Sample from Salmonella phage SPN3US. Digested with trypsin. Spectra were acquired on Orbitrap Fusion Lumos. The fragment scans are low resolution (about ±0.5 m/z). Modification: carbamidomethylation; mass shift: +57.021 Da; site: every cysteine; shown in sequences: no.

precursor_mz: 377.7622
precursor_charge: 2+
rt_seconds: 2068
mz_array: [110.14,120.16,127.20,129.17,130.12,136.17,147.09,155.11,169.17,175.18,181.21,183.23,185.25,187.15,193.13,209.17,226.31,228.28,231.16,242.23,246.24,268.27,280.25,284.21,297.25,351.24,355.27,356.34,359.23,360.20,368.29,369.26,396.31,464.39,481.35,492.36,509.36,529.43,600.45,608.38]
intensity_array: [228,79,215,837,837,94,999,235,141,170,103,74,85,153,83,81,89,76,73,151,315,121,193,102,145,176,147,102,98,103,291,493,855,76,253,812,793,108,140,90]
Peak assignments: 147.09 y1 +K | 246.24 y2 +V | 359.23 y3 +L | 529.43 y5 +AV | 600.45 y6 +A | 155.11 b1 +(+26)-K | 226.31 b2 +A | 297.25 b3 +A | 396.31 b4 +V | 509.36 b5 +L | 608.38 b6 +V | 129.17 y1-H2O | 130.12 y1-NH3 | 228.28 y2-H2O | 209.17 b2-NH3 | 280.25 b3-NH3 | 492.36 b5-NH3 | 127.20 a1 | 481.35 a5
Leading candidate: (+26)-KAAVLVK
Conf.: 85%
PTMs: an acetaldehyde adduct on the N-terminus | Calculated mass: 753.5113 Da | Precursor error: -1.9 ppm | Bond coverage: 6 of 6 | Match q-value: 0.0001 | Precursor neutral mass: 753.510 Da | Order taken from the database: none